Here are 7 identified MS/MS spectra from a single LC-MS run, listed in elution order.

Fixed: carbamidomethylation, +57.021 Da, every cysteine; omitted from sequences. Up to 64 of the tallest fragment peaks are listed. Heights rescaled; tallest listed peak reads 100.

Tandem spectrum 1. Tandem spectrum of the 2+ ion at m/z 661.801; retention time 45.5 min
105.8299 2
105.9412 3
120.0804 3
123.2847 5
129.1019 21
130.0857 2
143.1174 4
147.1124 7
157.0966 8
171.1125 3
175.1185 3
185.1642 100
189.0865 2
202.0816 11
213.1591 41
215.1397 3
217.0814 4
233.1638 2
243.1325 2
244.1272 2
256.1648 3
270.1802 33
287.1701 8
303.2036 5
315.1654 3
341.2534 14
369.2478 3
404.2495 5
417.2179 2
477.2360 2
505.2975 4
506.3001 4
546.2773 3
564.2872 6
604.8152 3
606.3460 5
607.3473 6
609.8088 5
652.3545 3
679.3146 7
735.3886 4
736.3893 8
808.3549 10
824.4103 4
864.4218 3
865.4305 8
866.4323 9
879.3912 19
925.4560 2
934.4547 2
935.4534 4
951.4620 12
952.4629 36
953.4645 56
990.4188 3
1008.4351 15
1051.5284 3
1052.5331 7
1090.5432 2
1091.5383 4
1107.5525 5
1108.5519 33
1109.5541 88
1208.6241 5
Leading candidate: SGGLEAEDFNQR [90%]
Marked peaks:
105.8299 2 ?
105.9412 3 ?
120.0804 3 imm(F)
123.2847 5 ?
129.1019 21 ?
130.0857 2 ?
143.1174 4 ?
147.1124 7 ?
157.0966 8 ?
171.1125 3 ?
175.1185 3 y1
185.1642 100 ?
189.0865 2 ?
202.0816 11 b3
213.1591 41 ?
215.1397 3 ?
217.0814 4 ?
233.1638 2 ?
243.1325 2 ?
244.1272 2 ?
256.1648 3 ?
270.1802 33 ?
287.1701 8 a4
303.2036 5 ?
315.1654 3 b4
341.2534 14 ?
369.2478 3 ?
404.2495 5 ?
417.2179 2 y3
477.2360 2 ?
505.2975 4 ?
506.3001 4 ?
546.2773 3 y4-H2O
564.2872 6 y4
604.8152 3 ?
606.3460 5 ?
607.3473 6 ?
609.8088 5 ?
652.3545 3 ?
679.3146 7 y5
735.3886 4 ?
736.3893 8 ?
808.3549 10 y6
824.4103 4 ?
864.4218 3 ?
865.4305 8 ?
866.4323 9 ?
879.3912 19 y7
925.4560 2 ?
934.4547 2 ?
935.4534 4 ?
951.4620 12 ?
952.4629 36 ?
953.4645 56 ?
990.4188 3 y8-H2O
1008.4351 15 y8
1051.5284 3 ?
1052.5331 7 ?
1090.5432 2 ?
1091.5383 4 ?
1107.5525 5 ?
1108.5519 33 ?
1109.5541 88 ?
1208.6241 5 ?

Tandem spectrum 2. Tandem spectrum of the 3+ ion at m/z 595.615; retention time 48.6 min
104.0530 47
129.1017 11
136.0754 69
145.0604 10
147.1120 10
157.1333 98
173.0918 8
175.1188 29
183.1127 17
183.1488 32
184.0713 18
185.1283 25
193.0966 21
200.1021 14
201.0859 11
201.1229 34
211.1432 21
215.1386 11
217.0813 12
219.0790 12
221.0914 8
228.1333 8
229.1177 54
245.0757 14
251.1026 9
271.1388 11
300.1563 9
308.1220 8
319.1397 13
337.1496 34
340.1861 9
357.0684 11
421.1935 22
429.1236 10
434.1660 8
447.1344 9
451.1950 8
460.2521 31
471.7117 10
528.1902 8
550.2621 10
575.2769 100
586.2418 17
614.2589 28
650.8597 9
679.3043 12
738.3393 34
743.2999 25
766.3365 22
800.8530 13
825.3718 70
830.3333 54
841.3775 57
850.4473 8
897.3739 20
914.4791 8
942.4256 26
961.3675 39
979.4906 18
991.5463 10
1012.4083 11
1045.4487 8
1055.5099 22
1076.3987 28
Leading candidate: AIDEDSVLTPEHSESR [90%]
Marked peaks:
104.0530 47 ?
129.1017 11 ?
136.0754 69 ?
145.0604 10 ?
147.1120 10 ?
157.1333 98 a2
173.0918 8 ?
175.1188 29 y1
183.1127 17 ?
183.1488 32 ?
184.0713 18 ?
185.1283 25 b2
193.0966 21 ?
200.1021 14 ?
201.0859 11 ?
201.1229 34 ?
211.1432 21 ?
215.1386 11 ?
217.0813 12 ?
219.0790 12 ?
221.0914 8 ?
228.1333 8 ?
229.1177 54 ?
245.0757 14 ?
251.1026 9 ?
271.1388 11 ?
300.1563 9 b3
308.1220 8 ?
319.1397 13 ?
337.1496 34 ?
340.1861 9 ?
357.0684 11 ?
421.1935 22 y7++
429.1236 10 ?
434.1660 8 ?
447.1344 9 int DEDS
451.1950 8 int PEHS
460.2521 31 ?
471.7117 10 y8++
528.1902 8 ?
550.2621 10 ?
575.2769 100 ?
586.2418 17 ?
614.2589 28 ?
650.8597 9 ?
679.3043 12 ?
738.3393 34 ?
743.2999 25 ?
766.3365 22 ?
800.8530 13 y14++
825.3718 70 ?
830.3333 54 ?
841.3775 57 y7
850.4473 8 ?
897.3739 20 ?
914.4791 8 ?
942.4256 26 y8
961.3675 39 ?
979.4906 18 ?
991.5463 10 ?
1012.4083 11 ?
1045.4487 8 ?
1055.5099 22 y9
1076.3987 28 ?

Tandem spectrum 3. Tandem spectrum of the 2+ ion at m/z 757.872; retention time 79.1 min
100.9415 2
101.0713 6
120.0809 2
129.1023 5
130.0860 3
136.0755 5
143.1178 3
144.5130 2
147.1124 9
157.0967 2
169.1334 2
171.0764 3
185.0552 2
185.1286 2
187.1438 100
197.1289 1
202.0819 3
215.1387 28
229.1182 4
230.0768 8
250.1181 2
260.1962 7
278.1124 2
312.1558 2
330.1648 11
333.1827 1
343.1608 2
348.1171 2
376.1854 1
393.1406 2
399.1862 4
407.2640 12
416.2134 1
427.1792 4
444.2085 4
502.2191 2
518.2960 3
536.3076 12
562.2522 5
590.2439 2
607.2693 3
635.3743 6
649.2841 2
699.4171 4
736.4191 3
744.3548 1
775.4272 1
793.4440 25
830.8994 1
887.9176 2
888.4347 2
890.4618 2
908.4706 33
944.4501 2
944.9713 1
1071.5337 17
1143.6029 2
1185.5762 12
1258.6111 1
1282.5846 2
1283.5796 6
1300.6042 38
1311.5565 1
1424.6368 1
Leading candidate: TLDNYDGTVEFLK [99%]
Marked peaks:
100.9415 2 ?
101.0713 6 ?
120.0809 2 imm(F)
129.1023 5 y1-H2O
130.0860 3 y1-NH3
136.0755 5 imm(Y)
143.1178 3 ?
144.5130 2 ?
147.1124 9 y1
157.0967 2 ?
169.1334 2 ?
171.0764 3 ?
185.0552 2 ?
185.1286 2 ?
187.1438 100 a2
197.1289 1 b2-H2O
202.0819 3 int DN-CO
215.1387 28 b2
229.1182 4 int LD
230.0768 8 int DN
250.1181 2 int NY-CO
260.1962 7 y2
278.1124 2 int NY
312.1558 2 b3-H2O
330.1648 11 b3
333.1827 1 ?
343.1608 2 int LDN
348.1171 2 ?
376.1854 1 int VEF
393.1406 2 int DNY
399.1862 4 ?
407.2640 12 y3
416.2134 1 a4
427.1792 4 b4-NH3
444.2085 4 b4
502.2191 2 ?
518.2960 3 y4-H2O
536.3076 12 y4
562.2522 5 ?
590.2439 2 b5-NH3
607.2693 3 b5
635.3743 6 y5
649.2841 2 ?
699.4171 4 ?
736.4191 3 y6
744.3548 1 ?
775.4272 1 y7-H2O
793.4440 25 y7
830.8994 1 ?
887.9176 2 ?
888.4347 2 ?
890.4618 2 y8-H2O
908.4706 33 y8
944.4501 2 ?
944.9713 1 ?
1071.5337 17 y9
1143.6029 2 ?
1185.5762 12 y10
1258.6111 1 ?
1282.5846 2 y11-H2O
1283.5796 6 y11-NH3
1300.6042 38 y11
1311.5565 1 ?
1424.6368 1 ?

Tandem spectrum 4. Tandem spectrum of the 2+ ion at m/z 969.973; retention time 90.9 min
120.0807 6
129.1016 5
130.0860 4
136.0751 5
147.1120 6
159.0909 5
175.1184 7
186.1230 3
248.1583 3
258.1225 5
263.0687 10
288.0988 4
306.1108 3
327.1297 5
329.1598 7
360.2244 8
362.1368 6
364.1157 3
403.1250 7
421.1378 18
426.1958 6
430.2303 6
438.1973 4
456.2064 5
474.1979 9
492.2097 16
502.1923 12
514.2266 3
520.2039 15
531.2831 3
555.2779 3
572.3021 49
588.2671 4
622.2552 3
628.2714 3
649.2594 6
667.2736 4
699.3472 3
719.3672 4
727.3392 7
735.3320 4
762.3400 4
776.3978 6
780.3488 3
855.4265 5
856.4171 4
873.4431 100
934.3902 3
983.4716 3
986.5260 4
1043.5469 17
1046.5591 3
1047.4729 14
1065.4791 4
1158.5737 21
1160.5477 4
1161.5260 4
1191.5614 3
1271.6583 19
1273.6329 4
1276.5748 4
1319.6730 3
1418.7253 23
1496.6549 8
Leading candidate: GTM(+15.99)DVFLDGLPGFPDNVK picked at isotope +1 [90%]
Marked peaks:
120.0807 6 imm(F)
129.1016 5 y1-H2O
130.0860 4 y1-NH3
136.0751 5 ?
147.1120 6 y1
159.0909 5 ?
175.1184 7 ?
186.1230 3 ?
248.1583 3 ?
258.1225 5 ?
263.0687 10 int M(+15.99)D
288.0988 4 b3-H2O
306.1108 3 b3
327.1297 5 int PDN
329.1598 7 ?
360.2244 8 y3
362.1368 6 int M(+15.99)DV
364.1157 3 int TM(+15.99)D
403.1250 7 b4-H2O
421.1378 18 b4
426.1958 6 int PDNV
430.2303 6 ?
438.1973 4 ?
456.2064 5 b5-CH4SO
474.1979 9 int FPDN
492.2097 16 a5
502.1923 12 b5-H2O
514.2266 3 int PGFPD
520.2039 15 b5
531.2831 3 ?
555.2779 3 y5-NH3
572.3021 49 y5
588.2671 4 ?
622.2552 3 ?
628.2714 3 int PGFPDN
649.2594 6 b6-H2O
667.2736 4 b6
699.3472 3 ?
719.3672 4 y6
727.3392 7 ?
735.3320 4 ?
762.3400 4 b7-H2O
776.3978 6 y7
780.3488 3 b7
855.4265 5 y8-H2O
856.4171 4 y8-NH3
873.4431 100 y8
934.3902 3 b9-H2O
983.4716 3 ?
986.5260 4 y9
1043.5469 17 y10
1046.5591 3 ?
1047.4729 14 b10-H2O
1065.4791 4 b10
1158.5737 21 y11
1160.5477 4 ?
1161.5260 4 ?
1191.5614 3 ?
1271.6583 19 y12
1273.6329 4 ?
1276.5748 4 ?
1319.6730 3 ?
1418.7253 23 y13
1496.6549 8 ?

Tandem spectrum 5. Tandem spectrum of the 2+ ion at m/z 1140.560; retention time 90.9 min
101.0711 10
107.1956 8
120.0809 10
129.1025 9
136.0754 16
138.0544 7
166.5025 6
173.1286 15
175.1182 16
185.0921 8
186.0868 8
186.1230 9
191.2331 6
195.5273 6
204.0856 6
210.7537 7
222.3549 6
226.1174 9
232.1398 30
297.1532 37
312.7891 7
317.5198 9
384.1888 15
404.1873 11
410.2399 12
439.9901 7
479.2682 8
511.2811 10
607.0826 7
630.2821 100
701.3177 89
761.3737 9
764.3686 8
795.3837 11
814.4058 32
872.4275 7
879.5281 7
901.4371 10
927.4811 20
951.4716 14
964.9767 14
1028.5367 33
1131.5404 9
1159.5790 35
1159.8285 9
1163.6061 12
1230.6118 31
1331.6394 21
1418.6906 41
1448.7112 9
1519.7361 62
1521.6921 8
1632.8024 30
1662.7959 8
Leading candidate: YTSPAQITSTAMTLIAPEGDGR [99%]
Marked peaks:
101.0711 10 imm(Q)
107.1956 8 ?
120.0809 10 ?
129.1025 9 ?
136.0754 16 imm(Y)
138.0544 7 ?
166.5025 6 ?
173.1286 15 ?
175.1182 16 y1
185.0921 8 int SP
186.0868 8 ?
186.1230 9 ?
191.2331 6 ?
195.5273 6 ?
204.0856 6 ?
210.7537 7 ?
222.3549 6 ?
226.1174 9 ?
232.1398 30 y2
297.1532 37 int PAQ
312.7891 7 ?
317.5198 9 ?
384.1888 15 int SPAQ
404.1873 11 y4
410.2399 12 int PAQI
439.9901 7 ?
479.2682 8 ?
511.2811 10 ?
607.0826 7 ?
630.2821 100 y6
701.3177 89 y7
761.3737 9 b7
764.3686 8 ?
795.3837 11 ?
814.4058 32 y8
872.4275 7 y17-NH3++
879.5281 7 ?
901.4371 10 ?
927.4811 20 y9
951.4716 14 ?
964.9767 14 y19++
1028.5367 33 y10
1131.5404 9 precursor-H2O++
1159.5790 35 y11
1159.8285 9 ?
1163.6061 12 ?
1230.6118 31 y12
1331.6394 21 y13
1418.6906 41 y14
1448.7112 9 b14-H2O
1519.7361 62 y15
1521.6921 8 ?
1632.8024 30 y16
1662.7959 8 ?

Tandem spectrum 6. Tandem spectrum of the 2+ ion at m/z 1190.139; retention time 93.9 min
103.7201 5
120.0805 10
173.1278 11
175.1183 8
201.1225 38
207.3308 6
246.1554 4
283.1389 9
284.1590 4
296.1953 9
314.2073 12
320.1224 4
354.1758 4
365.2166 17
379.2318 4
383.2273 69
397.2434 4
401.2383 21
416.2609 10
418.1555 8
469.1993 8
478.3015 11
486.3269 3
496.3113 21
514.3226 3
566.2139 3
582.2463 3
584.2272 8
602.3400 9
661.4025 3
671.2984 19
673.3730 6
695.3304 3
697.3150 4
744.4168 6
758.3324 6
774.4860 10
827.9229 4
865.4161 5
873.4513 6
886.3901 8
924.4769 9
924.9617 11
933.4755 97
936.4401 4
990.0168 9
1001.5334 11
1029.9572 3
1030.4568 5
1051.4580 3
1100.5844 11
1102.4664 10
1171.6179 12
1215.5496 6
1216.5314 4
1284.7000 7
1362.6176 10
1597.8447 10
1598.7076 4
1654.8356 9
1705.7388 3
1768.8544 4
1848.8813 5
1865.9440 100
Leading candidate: TVISIPNGPSELAVQEAAWGLAR [99%]
Marked peaks:
103.7201 5 ?
120.0805 10 ?
173.1278 11 a2
175.1183 8 y1
201.1225 38 b2
207.3308 6 ?
246.1554 4 y2
283.1389 9 ?
284.1590 4 ?
296.1953 9 b3-H2O
314.2073 12 b3
320.1224 4 ?
354.1758 4 ?
365.2166 17 ?
379.2318 4 ?
383.2273 69 b4-H2O
397.2434 4 ?
401.2383 21 b4
416.2609 10 y4
418.1555 8 ?
469.1993 8 ?
478.3015 11 ?
486.3269 3 a5
496.3113 21 b5-H2O
514.3226 3 b5
566.2139 3 ?
582.2463 3 int PNGPSE
584.2272 8 ?
602.3400 9 y5
661.4025 3 ?
671.2984 19 ?
673.3730 6 y6
695.3304 3 ?
697.3150 4 ?
744.4168 6 y7
758.3324 6 ?
774.4860 10 ?
827.9229 4 y16++
865.4161 5 ?
873.4513 6 y8
886.3901 8 ?
924.4769 9 y18-H2O++
924.9617 11 y18-NH3++
933.4755 97 y18++
936.4401 4 ?
990.0168 9 y19++
1001.5334 11 ?
1029.9572 3 ?
1030.4568 5 ?
1051.4580 3 ?
1100.5844 11 y10
1102.4664 10 ?
1171.6179 12 y11
1215.5496 6 ?
1216.5314 4 ?
1284.7000 7 y12
1362.6176 10 ?
1597.8447 10 y15
1598.7076 4 ?
1654.8356 9 y16
1705.7388 3 ?
1768.8544 4 ?
1848.8813 5 ?
1865.9440 100 y18

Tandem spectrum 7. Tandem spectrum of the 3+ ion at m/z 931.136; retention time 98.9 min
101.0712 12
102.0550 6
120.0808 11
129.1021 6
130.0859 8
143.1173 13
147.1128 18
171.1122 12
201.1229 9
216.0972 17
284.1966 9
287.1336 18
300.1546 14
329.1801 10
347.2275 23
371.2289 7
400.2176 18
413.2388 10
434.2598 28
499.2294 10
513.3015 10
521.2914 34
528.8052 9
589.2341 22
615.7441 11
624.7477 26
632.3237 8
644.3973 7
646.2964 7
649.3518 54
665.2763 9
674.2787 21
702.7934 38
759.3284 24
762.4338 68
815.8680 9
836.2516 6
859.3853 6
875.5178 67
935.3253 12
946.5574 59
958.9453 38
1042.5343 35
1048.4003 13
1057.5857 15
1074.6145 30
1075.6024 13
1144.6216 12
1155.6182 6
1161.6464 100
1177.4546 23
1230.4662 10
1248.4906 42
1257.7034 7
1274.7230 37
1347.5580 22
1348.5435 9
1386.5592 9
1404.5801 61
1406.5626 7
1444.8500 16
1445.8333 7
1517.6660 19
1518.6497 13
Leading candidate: IGEIDDM(+15.99)EEEAVGILSQALIQSSSLK [99%]
Marked peaks:
101.0712 12 imm(Q)
102.0550 6 imm(E)
120.0808 11 ?
129.1021 6 y1-H2O
130.0859 8 y1-NH3
143.1173 13 a2
147.1128 18 y1
171.1122 12 b2
201.1229 9 int LS
216.0972 17 int SQ
284.1966 9 int GIL
287.1336 18 int SQA
300.1546 14 b3
329.1801 10 int LSQ
347.2275 23 y3
371.2289 7 int GILS
400.2176 18 int LSQA
413.2388 10 b4
434.2598 28 y4
499.2294 10 ?
513.3015 10 ?
521.2914 34 y5
528.8052 9 y10-H2O++
589.2341 22 ?
615.7441 11 ?
624.7477 26 ?
632.3237 8 y6-NH3
644.3973 7 ?
646.2964 7 ?
649.3518 54 y6
665.2763 9 ?
674.2787 21 ?
702.7934 38 ?
759.3284 24 ?
762.4338 68 y7
815.8680 9 ?
836.2516 6 ?
859.3853 6 ?
875.5178 67 y8
935.3253 12 ?
946.5574 59 y9
958.9453 38 ?
1042.5343 35 ?
1048.4003 13 ?
1057.5857 15 y10-NH3
1074.6145 30 y10
1075.6024 13 ?
1144.6216 12 y11-NH3
1155.6182 6 ?
1161.6464 100 y11
1177.4546 23 b10
1230.4662 10 ?
1248.4906 42 b11
1257.7034 7 y12-NH3
1274.7230 37 y12
1347.5580 22 b12
1348.5435 9 ?
1386.5592 9 b13-H2O
1404.5801 61 b13
1406.5626 7 ?
1444.8500 16 ?
1445.8333 7 ?
1517.6660 19 b14
1518.6497 13 ?

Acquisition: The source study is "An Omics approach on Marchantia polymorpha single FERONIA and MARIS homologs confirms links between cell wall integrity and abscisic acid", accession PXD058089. Origin (species): Marchantia polymorpha. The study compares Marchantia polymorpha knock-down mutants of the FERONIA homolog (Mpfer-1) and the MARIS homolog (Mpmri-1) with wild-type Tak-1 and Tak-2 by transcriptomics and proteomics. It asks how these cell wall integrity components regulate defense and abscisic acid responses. Experimental condition: run type: fraction series; material: thallus with rhizoids; pooled conditions: Tak-1, Tak-2, Mpfer-1, Mpmri-1; extract: strong cation exchange fractionation; fraction: SCX fraction 5. Enzyme: trypsin. MS2 spectra: HCD, acquired on Q Exactive Plus.